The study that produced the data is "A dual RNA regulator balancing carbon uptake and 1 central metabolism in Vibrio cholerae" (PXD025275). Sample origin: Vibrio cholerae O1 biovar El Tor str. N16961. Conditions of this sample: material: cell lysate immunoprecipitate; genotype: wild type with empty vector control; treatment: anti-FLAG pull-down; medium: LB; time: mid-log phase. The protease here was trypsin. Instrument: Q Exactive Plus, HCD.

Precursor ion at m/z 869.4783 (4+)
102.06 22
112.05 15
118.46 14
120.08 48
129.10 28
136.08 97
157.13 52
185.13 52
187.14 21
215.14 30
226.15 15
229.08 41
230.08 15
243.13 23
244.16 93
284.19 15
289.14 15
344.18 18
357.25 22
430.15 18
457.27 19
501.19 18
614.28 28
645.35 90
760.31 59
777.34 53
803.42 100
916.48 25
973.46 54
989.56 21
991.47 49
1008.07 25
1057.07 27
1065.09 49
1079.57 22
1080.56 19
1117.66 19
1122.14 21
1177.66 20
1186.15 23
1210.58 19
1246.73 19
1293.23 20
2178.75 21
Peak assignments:
- y2 +PK, 244.16
- y3 +L, 357.25
- y9, 989.56
- y10 +K, 1117.66
- y18++, 1008.07
- y19++ +N, 1065.09
- y21++ +EL, 1186.15
- y23++ +TI, 1293.23
- b2 +IA, 185.13
- b6, 614.28
- b7 +Y, 777.34
- b9 +IT, 991.47
- y1-H2O, 129.10
- y2-H2O, 226.15
- y21-NH3++, 1177.66
- b7-NH3, 760.31
- b9-H2O, 973.46
- a2, 157.13
- int. IT-CO, 187.14
- int. IT, 215.14
- int. DN, 230.08
- int. IE, 243.13
- int. AEDN, 430.15
- int. ITIE, 457.27
- imm(E), 102.06
- imm(F), 120.08
- imm(Y), 136.08
Proposed peptide: IAEDNAYITIELNTNNEVVIKKDFVTAVLPK - 0.90
Modifications: none | Formula: C157H256N38O50 | Theoretical neutral mass: 3473.8658 Da | Cleavages seen: 12 of 30 | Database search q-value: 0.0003 | Protein match: Sec translocon accessory complex subunit YajC (VC_0742, Q9KTY8) | Protein positions: 74-104 | Species: Vibrio cholerae | Measured neutral mass: 3473.884 Da